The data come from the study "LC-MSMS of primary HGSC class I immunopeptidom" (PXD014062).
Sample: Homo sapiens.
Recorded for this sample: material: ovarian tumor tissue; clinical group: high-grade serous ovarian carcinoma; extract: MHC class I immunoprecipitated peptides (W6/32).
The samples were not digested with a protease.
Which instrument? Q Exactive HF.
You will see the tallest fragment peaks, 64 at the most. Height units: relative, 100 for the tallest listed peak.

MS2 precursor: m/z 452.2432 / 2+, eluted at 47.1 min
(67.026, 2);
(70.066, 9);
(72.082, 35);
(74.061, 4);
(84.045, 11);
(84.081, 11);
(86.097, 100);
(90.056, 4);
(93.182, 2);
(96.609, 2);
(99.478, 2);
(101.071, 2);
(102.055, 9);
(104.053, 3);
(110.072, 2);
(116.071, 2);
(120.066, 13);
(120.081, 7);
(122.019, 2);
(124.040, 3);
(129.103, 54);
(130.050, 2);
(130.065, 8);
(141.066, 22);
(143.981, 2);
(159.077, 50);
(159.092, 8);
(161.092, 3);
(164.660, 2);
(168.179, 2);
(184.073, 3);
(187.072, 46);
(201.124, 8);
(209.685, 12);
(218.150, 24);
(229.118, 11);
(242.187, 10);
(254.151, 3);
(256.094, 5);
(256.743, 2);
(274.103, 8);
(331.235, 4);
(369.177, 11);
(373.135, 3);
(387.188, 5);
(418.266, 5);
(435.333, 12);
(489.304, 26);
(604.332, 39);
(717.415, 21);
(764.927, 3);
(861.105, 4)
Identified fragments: 90.056 (y1) | 218.150 (y2) | 331.235 (y3) | 418.266 (y4) | 489.304 (y5) | 604.332 (y6) | 717.415 (y7) | 187.072 (b2) | 201.124 (y2-NH3) | 159.077 (a2) | 229.118 (internal ID) | 242.187 (internal LK) | 256.094 (internal DAS-H2O) | 274.103 (internal DAS) | 387.188 (internal IDAS) | 84.045 (immonium E-H2O) | 84.081 (immonium K-NH3) | 86.097 (immonium L/I) | 102.055 (immonium E)
Sequence: GEIDASLKA
Conf.: 0.99
Alternatives: none
Precursor error: +1.0 ppm
Share of listed intensity explained: 62%
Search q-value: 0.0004
Protein match: Neuroblast differentiation-associated protein AHNAK (AHNAK, Q09666)
Residues: 5049-5057
Measured neutral mass: 902.472 Da
Residues whose order the peaks leave open: G1-E2